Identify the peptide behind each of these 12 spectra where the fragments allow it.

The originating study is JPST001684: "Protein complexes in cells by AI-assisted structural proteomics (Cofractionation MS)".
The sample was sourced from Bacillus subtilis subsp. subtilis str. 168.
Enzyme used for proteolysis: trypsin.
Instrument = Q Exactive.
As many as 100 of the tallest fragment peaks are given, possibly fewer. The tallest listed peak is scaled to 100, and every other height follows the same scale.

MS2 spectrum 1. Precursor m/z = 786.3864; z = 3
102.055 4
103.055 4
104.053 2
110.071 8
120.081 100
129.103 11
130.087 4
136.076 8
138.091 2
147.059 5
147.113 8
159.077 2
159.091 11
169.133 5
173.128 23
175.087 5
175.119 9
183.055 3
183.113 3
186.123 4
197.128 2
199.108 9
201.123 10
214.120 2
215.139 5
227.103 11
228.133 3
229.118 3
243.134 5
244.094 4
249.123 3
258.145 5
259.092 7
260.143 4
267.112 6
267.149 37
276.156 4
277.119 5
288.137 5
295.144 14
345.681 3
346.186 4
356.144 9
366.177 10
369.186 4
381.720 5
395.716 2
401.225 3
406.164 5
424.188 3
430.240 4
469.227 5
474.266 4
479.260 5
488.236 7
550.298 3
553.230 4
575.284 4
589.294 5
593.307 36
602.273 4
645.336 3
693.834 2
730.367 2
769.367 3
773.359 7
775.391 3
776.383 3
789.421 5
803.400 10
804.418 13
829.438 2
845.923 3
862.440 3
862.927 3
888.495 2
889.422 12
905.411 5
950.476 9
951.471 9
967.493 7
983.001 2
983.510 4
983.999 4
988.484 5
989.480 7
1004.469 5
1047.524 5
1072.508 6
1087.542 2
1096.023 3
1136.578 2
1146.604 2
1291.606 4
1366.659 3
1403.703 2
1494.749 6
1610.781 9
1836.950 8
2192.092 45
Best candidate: FFEEIC[+71.0371]LLDQAFVKNPDEK at M+1
Confidence: good
Next best: FFEEIC[+71.0371]LLDQ[+0.9840]AFVKNPDEK - speculative
Deamidation and a 13C precursor both add about 1 Da.
Protein match: Elongation factor Ts (tsf, P80700)
Ions assigned, assuming the first: immonium E (102.055), immonium F (120.081), y1-H2O (129.103), y1-NH3 (130.087), y1 (147.113), y2-H2O (258.145), a2 (267.149), y2 (276.156), b2 (295.144), FEE internal (406.164), b3 (424.188), y4 (488.236), b4 (553.230), y5 (602.273), y6 (730.367), y7 (829.438), y14++ (845.923), b16++ (983.510), y18-H2O++ (1096.023), b10-H2O (1291.606), y12 (1403.703), y18-NH3 (2192.092)

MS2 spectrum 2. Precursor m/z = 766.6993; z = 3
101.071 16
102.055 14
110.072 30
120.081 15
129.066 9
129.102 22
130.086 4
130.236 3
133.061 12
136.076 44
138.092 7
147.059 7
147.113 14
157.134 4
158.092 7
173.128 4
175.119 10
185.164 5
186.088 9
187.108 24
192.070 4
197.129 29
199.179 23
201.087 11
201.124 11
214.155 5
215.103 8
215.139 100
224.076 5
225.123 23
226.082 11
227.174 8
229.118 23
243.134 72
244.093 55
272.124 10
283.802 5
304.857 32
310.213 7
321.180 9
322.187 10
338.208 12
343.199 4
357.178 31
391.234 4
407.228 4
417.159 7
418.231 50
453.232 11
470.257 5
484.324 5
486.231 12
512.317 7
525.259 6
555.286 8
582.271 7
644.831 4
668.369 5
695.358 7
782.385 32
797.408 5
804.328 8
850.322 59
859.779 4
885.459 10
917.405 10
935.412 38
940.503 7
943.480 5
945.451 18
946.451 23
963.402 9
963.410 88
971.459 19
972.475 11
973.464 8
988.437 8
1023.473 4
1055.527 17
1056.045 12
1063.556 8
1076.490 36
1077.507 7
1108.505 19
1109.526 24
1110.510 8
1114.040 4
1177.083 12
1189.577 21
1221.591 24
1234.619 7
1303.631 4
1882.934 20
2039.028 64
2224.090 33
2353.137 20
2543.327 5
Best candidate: HMQHDSNLLLYYSLMEFR at M+1
Confidence: firm
Explained intensity: 34%; Bond coverage: 10 of 17; Protein match: Regulatory protein RapC (rapC, P94415)
Ions assigned: immonium Q (101.071), immonium E (102.055), immonium H (110.072), immonium F (120.081), immonium Y (136.076), y1-NH3 (158.092), y1 (175.119), y2 (322.187), b7-NH3++ (417.159), y4 (582.271), y5 (695.358), y6 (782.385), b7 (850.322), a8 (935.412), y7 (945.451), y7 isotope (946.451), b8 (963.410), b16++ (988.437), b9 (1076.490), y8 (1108.505), b10 (1189.577), y9 (1221.591), y15-H2O (1882.934)

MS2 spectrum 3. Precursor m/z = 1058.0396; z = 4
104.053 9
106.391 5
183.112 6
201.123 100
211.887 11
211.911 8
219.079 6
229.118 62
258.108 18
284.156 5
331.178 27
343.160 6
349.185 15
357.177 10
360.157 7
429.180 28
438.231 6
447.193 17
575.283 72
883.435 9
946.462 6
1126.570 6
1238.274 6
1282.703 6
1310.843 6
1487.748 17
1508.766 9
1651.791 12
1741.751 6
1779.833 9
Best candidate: DIMSLTENLVAHIAQEVLGTTTIQYGEEQIDLKPEW[Oxidation]K
Confidence: tentative
Ions assigned: immonium M (104.053), a2 (201.123), MS internal (219.079), b2 (229.118), QE internal (258.108), y2-H2O (331.178), y2 (349.185), ENL internal (357.177), b3 (360.157), b4-H2O (429.180), b4 (447.193), y4 (575.283), b16++ (883.435), y15++ (946.462), y19++ (1126.570), y12 (1487.748), b14 (1508.766)

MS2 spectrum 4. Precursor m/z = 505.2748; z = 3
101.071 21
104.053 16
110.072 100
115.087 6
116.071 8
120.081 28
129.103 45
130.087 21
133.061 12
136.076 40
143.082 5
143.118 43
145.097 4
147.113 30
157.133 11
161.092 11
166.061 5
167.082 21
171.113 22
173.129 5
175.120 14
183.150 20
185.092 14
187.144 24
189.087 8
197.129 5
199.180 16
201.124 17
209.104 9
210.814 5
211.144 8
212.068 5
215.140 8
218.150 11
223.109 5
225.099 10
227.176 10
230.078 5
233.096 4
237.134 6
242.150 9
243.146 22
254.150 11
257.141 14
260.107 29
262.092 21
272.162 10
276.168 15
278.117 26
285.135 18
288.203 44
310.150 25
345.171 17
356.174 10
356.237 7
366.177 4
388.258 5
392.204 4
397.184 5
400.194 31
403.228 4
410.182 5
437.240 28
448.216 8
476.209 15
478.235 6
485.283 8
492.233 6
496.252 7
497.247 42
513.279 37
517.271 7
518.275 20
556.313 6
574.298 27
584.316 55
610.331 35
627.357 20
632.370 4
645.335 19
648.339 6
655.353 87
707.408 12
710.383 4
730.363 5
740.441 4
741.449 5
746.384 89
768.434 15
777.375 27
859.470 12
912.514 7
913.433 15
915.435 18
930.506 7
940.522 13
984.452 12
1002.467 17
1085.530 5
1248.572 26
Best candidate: DRQIAALTAHFE[Methyl]K
Confidence: good
Explained intensity: 44%; Bond coverage: 9 of 12; Protein match: Putative NAD(P)H nitroreductase YdgI (ydgI, P96707)
Ions assigned: immonium Q (101.071), immonium H (110.072), immonium F (120.081), y1-H2O (129.103), y1-NH3 (130.087), y1 (147.113), b4++ (257.141), y2-H2O (272.162), TAH internal (310.150), AHF internal (356.174), b3 (400.194), y3 (437.240), a4 (485.283), b4-NH3 (496.252), b4 (513.279), y4 (574.298), b5 (584.316), a6 (627.357), y5 (645.335), b6 (655.353), a7 (740.441), y6 (746.384), b7 (768.434), y7 (859.470), y8 (930.506), b9 (940.522)

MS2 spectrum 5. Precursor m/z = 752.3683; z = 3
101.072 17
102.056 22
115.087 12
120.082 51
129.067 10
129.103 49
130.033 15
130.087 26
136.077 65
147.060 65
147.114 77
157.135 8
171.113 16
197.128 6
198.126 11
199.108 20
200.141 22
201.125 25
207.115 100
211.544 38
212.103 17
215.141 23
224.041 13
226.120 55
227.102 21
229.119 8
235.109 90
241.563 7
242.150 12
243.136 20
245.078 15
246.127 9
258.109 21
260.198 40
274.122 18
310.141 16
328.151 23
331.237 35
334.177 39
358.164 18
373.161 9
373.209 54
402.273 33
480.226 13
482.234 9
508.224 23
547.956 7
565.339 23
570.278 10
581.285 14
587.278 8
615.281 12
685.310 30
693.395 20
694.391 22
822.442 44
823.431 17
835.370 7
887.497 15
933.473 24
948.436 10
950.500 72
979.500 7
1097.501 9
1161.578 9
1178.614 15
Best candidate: SFVC[+71.0371]PTELEDLQEQYAALK
Confidence: good
Protein match: Alkyl hydroperoxide reductase C (ahpC, P80239)
Ions assigned: immonium Q (101.072), immonium E (102.056), immonium F (120.082), y1-H2O (129.103), y1-NH3 (130.087), immonium Y (136.077), y1 (147.114), PT-CO internal (171.113), PT internal (199.108), DL-CO internal (201.125), a2 (207.115), EL-CO internal (215.141), DL internal (229.119), b2 (235.109), LQ internal (242.150), EL internal (243.136), ED internal (245.078), VC[+71.0371]-CO internal (246.127), QE internal (258.109), y2 (260.198), VC[+71.0371] internal (274.122), PTE-H2O internal (310.141), PTE internal (328.151), y3 (331.237), b3 (334.177), LED internal (358.164), y4 (402.273), a4 (480.226), b4 (508.224), y5 (565.339), PTELE internal (570.278), PTELED internal (685.310), y6 (693.395), y7 (822.442), b7 (835.370), y8-NH3 (933.473), y8 (950.500), y10-NH3 (1161.578), y10 (1178.614)

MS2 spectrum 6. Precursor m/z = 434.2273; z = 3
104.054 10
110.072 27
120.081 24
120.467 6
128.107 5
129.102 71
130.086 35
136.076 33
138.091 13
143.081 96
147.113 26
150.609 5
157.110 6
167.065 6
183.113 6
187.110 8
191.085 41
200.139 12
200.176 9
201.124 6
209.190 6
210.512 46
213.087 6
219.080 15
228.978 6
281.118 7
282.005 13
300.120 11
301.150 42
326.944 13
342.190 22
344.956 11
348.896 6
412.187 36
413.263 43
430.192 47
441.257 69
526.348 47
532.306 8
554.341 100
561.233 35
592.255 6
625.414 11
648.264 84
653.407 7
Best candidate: RQGVLVSMEN[Ammonia-loss]GK
Confidence: fair
Ions assigned: immonium M (104.054), y1-H2O (129.102), y1-NH3 (130.086), y1 (147.113), y2-NH3 (187.110), SM-CO internal (191.085), SM internal (219.080), y5++ (281.118), y3 (301.150), b3 (342.190), a4 (413.263), y4 (430.192), b4 (441.257), a5 (526.348), b5 (554.341), y5 (561.233), a6 (625.414), y6 (648.264), b6 (653.407)

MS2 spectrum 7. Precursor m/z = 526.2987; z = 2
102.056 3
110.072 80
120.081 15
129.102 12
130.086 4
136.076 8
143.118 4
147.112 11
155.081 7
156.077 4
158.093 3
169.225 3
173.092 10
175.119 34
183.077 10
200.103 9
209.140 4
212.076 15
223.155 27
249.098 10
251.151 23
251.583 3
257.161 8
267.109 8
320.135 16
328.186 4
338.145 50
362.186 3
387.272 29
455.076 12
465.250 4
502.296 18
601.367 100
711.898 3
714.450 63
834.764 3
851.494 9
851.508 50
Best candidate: AEHIVDLVR
Confidence: firm
Explained intensity: 81%; Bond coverage: 6 of 8; Protein match: Aerobic glycerol-3-phosphate dehydrogenase (glpD, P18158)
Ions assigned: immonium E (102.056), immonium H (110.072), y1-NH3 (158.093), a2 (173.092), y1 (175.119), b2-H2O (183.077), HI-CO internal (223.155), EH-H2O internal (249.098), HI internal (251.151), y2-NH3 (257.161), EH internal (267.109), b3-H2O (320.135), IVD internal (328.186), b3 (338.145), y3 (387.272), y4 (502.296), y5 (601.367), y6 (714.450), y7 (851.508)

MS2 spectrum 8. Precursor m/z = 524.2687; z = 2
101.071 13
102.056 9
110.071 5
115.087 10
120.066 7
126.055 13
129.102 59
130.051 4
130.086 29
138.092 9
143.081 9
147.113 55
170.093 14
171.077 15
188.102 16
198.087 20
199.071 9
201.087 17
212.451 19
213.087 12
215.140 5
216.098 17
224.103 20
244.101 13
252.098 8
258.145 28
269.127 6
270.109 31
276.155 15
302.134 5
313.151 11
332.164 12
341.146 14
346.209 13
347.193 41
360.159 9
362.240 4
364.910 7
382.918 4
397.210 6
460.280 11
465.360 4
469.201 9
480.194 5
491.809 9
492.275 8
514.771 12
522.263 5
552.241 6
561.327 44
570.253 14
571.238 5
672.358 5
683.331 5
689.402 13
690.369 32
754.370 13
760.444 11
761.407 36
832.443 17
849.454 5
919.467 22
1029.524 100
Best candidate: QSAAETIAQ[Deamidated]K
Confidence: firm
Explained intensity: 62%; Bond coverage: 9 of 9; Protein match: Pyruvate dehydrogenase E1 component subunit alpha (pdhA, P21881)
Ions assigned: a1 (101.071), immonium E (102.056), AA-CO internal (115.087), y1-H2O (129.102), y1-NH3 (130.086), AA internal (143.081), y1 (147.113), a2 (188.102), b2-H2O (198.087), b2-NH3 (199.071), AE internal (201.087), TI internal (215.140), b2 (216.098), y2-H2O (258.145), b3-H2O (269.127), b3-NH3 (270.109), y2 (276.155), AET internal (302.134), b4-NH3 (341.146), y3 (347.193), y4 (460.280), b5-H2O (469.201), y5 (561.327), b6-H2O (570.253), b6-NH3 (571.238), y6-H2O (672.358), b7-H2O (683.331), y6 (690.369), b8-H2O (754.370), y7 (761.407), y8 (832.443), y9 (919.467)

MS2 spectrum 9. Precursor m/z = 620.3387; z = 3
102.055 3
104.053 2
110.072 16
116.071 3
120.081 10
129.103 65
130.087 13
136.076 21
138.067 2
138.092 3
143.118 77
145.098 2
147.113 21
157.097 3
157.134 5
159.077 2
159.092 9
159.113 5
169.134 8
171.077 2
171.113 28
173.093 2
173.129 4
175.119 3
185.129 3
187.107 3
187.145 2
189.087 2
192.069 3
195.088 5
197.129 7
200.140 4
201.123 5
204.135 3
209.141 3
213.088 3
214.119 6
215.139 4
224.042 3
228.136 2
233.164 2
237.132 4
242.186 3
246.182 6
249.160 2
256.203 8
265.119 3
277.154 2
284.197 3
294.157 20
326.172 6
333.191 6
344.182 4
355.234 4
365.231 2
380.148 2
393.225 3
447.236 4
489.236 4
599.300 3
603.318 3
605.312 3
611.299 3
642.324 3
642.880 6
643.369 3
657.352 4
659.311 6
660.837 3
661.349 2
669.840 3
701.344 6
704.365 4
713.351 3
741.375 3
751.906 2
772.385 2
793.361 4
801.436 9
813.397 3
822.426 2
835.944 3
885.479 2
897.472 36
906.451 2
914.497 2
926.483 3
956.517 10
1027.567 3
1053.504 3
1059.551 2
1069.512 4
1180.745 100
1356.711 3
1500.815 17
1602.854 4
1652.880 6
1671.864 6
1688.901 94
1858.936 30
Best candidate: AVSTSETRPILTGVNWK
Confidence: firm
Explained intensity: 43%; Bond coverage: 10 of 16; Protein match: Beta sliding clamp (dnaN, P05649)
Ions assigned: immonium E (102.055), y1-H2O (129.103), y1-NH3 (130.087), a2 (143.118), y1 (147.113), immonium W (159.092), b2 (171.113), y2 (333.191), y6-NH3++ (344.182), y3 (447.236), y5 (603.318), y11++ (642.880), b13++ (657.352), y6 (704.365), y14++ (801.436), y15-H2O++ (835.944), y16-H2O++ (885.479), y13 (1500.815), y15-NH3 (1671.864), y15 (1688.901)

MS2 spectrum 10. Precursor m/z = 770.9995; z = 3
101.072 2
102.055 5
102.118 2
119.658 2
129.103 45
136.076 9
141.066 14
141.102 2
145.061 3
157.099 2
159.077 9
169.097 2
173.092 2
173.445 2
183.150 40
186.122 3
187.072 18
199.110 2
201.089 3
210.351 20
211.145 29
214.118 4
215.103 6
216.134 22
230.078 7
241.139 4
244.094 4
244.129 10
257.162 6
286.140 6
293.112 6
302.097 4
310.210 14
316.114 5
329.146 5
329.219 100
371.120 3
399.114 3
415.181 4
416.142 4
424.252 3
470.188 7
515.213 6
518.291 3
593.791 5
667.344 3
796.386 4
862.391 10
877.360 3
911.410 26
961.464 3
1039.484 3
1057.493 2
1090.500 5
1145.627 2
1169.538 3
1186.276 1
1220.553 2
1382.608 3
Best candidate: ADDNVVDAEYEEVNDDQN[Deamidated]KK
Confidence: tentative
Next best: ADDNVVDAEYEEVNDDQ[Deamidated]NKK - speculative; ADDNVVDAEYEEVN[Deamidated]DDQNKK - speculative
The site of the modification is ambiguous.
Protein match: Chaperone protein DnaK (dnaK, P17820)
Ions assigned, assuming the first: immonium Q (101.072), immonium E (102.055), y1-H2O (129.103), immonium Y (136.076), a2 (159.077), b2 (187.072), b3 (302.097), b4-NH3 (399.114), b4 (416.142), b5 (515.213), y4 (518.291), y7 (862.391), y8 (961.464), y9 (1090.500), y11 (1382.608)

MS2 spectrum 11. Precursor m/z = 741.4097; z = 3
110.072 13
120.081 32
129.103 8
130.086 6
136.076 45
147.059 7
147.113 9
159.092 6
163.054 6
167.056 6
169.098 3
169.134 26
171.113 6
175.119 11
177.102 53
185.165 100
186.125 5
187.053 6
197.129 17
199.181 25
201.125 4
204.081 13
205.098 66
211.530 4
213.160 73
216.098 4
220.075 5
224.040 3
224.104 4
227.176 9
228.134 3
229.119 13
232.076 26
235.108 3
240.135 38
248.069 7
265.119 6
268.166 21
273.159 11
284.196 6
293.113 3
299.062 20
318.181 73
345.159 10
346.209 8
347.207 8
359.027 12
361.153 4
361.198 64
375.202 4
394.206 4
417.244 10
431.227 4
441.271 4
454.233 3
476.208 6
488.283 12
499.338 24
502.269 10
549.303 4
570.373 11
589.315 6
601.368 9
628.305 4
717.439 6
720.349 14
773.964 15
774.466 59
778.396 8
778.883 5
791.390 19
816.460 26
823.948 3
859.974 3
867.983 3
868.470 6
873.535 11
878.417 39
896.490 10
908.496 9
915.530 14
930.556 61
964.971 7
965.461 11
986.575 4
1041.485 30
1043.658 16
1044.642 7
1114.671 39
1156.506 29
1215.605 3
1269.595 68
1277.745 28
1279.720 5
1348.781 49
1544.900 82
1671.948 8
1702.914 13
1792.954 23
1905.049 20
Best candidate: GFIIGC[+71.0371]P[+15.9949]VAYALGVGFAPVRK
Confidence: speculative
Ions assigned: immonium F (120.081), y1-H2O (129.103), y1-NH3 (130.086), immonium Y (136.076), y1 (147.113), a2 (177.102), b2 (205.098), APV internal (268.166), IIG internal (284.196), b3 (318.181), IGC[+71.0371] internal (345.159), VGFA internal (375.202), b5 (488.283), y4 (499.338), y5 (570.373), y6 (717.439), y7 (774.466), y16++ (867.983), y8 (873.535), y17++ (896.490), y9 (930.556), y11 (1114.671), y12 (1277.745), y13 (1348.781), y18 (1905.049)

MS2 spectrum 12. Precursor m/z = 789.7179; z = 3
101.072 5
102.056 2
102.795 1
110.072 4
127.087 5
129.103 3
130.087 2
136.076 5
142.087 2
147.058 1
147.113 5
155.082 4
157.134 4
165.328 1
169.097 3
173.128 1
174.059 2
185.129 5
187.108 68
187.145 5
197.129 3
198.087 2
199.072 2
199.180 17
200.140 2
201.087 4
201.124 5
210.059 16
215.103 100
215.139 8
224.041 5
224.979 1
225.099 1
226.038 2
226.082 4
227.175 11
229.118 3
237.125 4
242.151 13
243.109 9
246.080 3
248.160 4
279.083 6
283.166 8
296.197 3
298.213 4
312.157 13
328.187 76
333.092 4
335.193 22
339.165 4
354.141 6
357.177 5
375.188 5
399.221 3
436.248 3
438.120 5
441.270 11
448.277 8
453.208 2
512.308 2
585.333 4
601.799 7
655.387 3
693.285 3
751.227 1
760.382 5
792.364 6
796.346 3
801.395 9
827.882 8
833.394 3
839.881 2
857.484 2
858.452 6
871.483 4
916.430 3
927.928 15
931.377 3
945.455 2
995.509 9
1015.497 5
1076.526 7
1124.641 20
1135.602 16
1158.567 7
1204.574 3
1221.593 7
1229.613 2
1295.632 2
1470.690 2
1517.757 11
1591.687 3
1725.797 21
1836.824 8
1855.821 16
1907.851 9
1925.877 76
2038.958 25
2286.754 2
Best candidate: DVLLAEAANC[+71.0371]HYHVC[+71.0371]HISTK at M+1
Confidence: good
Protein match: Dihydroorotase (pyrC, P25995)
Ions assigned: immonium E (102.056), immonium H (110.072), y1-H2O (129.103), y1-NH3 (130.087), immonium Y (136.076), y1 (147.113), LA-CO internal (157.134), IS-CO internal (173.128), LA internal (185.129), a2 (187.108), LL-CO internal (199.180), AE internal (201.087), IS internal (201.124), b2 (215.103), LL internal (227.175), y2 (248.160), LLA internal (298.213), b3 (328.187), y3 (335.193), b4 (441.270), y4 (448.277), b5 (512.308), y5 (585.333), y12++ (792.364), y13++ (827.882), y7 (858.452), y15++ (927.928), y8 (995.509), y18++ (1076.526), y9 (1158.567), y10 (1295.632), y14 (1725.797), y15-H2O (1836.824), y16-H2O (1907.851), y16 (1925.877), y17 (2038.958)